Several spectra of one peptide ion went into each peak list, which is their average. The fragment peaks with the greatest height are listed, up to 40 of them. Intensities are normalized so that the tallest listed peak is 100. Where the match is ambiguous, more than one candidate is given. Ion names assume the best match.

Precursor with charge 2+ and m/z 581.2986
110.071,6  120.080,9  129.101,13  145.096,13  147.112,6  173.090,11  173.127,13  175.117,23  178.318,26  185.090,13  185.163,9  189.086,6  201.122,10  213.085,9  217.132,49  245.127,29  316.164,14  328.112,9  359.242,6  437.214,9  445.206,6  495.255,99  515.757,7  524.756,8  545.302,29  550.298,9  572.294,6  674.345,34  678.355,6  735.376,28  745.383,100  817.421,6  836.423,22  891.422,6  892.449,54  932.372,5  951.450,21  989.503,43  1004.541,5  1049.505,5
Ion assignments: 175.117 y1 +R, 359.242 y3 +AL, 545.302 y5 +GE, 674.345 y6 +E, 745.383 y7 +A, 892.449 y8 +F, 989.503 y9 +P, 495.255 y9^2, 173.090 b2 +AT, 145.096 a2, 572.294 prec-H2O^2, 217.132 internal PF-CO, 245.127 internal PF, 316.164 internal PFA, 445.206 internal PFAE, 120.080 immonium F
Leading candidate: ATPFAEGEALR - very strong
Modified residues: none | Chemical formula: C51H80N14O17 | Explained intensity: 67% | Cleavages seen: 7 of 10 | Protein match: Uncharacterized protein YbiB (ybiB, P30177) | Protein's organism: Escherichia coli | Order not fixed by the main ion series: A1-T2, G7-E8, A9-L10

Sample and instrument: The sample comes from Escherichia coli. Acquired with HCD fragmentation.